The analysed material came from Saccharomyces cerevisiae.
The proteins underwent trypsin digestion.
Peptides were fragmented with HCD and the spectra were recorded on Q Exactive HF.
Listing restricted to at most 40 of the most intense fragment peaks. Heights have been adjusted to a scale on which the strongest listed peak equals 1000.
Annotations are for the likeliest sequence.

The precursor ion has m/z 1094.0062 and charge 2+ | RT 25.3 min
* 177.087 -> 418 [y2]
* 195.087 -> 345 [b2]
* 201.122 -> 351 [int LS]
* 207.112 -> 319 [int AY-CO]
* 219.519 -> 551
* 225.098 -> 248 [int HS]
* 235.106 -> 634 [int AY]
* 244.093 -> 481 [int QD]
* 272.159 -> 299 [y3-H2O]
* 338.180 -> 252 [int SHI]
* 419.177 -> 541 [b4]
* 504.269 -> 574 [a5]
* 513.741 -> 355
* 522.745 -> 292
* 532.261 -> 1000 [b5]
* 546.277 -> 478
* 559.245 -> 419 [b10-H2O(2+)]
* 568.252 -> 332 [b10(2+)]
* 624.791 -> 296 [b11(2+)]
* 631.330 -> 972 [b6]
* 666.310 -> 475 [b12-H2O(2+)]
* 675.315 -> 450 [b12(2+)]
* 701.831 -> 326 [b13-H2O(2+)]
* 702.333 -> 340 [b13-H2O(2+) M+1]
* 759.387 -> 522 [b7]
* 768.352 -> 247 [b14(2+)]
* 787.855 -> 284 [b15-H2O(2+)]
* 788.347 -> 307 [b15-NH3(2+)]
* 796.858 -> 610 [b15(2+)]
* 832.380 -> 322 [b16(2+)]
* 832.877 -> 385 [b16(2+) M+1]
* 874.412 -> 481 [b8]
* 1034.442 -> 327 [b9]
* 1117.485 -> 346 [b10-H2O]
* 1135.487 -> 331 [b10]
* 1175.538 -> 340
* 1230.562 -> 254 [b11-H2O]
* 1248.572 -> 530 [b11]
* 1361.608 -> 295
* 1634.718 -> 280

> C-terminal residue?
Alanine (A)

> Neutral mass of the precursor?
M = (m/z − 1.00728) × 2 = 2185.998 Da.

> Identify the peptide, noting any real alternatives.
GHSHIVQDC[Carbamidomethyl]TLTADGAYALSA [99%]

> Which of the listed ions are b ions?
b2, b4, b5, b6, b7, b8, b9, b10, b11, b12, b14, b15 and b16.

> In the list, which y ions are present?
y2.